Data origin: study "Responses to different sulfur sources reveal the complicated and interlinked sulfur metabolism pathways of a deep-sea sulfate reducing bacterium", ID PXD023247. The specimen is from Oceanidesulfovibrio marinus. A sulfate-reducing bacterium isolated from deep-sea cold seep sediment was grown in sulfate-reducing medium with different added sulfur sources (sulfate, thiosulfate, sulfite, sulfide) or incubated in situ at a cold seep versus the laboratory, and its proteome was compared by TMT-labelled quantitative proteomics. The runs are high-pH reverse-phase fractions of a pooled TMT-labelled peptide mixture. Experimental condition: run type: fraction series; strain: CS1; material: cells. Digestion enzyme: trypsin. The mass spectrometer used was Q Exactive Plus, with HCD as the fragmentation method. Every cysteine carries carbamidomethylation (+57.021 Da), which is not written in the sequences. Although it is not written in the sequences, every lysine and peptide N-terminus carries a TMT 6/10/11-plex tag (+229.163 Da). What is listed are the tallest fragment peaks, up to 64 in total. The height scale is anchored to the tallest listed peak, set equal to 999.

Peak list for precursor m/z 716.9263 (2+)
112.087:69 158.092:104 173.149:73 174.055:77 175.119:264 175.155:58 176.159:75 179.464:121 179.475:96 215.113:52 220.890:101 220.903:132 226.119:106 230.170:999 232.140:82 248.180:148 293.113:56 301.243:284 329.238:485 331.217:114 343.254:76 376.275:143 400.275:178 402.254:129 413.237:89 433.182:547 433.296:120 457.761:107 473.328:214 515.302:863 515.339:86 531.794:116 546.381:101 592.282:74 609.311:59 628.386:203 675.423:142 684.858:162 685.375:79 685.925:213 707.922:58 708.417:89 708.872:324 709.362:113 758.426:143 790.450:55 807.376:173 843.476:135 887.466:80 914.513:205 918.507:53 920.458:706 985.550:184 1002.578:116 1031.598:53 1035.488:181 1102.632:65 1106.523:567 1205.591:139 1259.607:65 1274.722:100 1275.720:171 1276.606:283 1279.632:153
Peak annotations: {"whole tag": 230.170, "b1": 331.217, "y1": 376.275, "b2": 402.254, "y2": 433.296, "b3": 515.339, "y3": 546.381, "y4": 675.423, "p-18^2": 707.922, "p-17^2": 708.417, "b5": 758.426, "y5": 790.450, "b6": 887.466, "y6": 918.507, "y7": 1031.598, "y8": 1102.632}
Best hit: TALQDELGK
ID confidence: 90%
Formula: C57[13C]8H111N13[15N]2O20
Precursor error: +2.9 ppm
Share of listed intensity explained: 21%
Observed mass: 1431.838 Da
Residues whose order the peaks leave open: none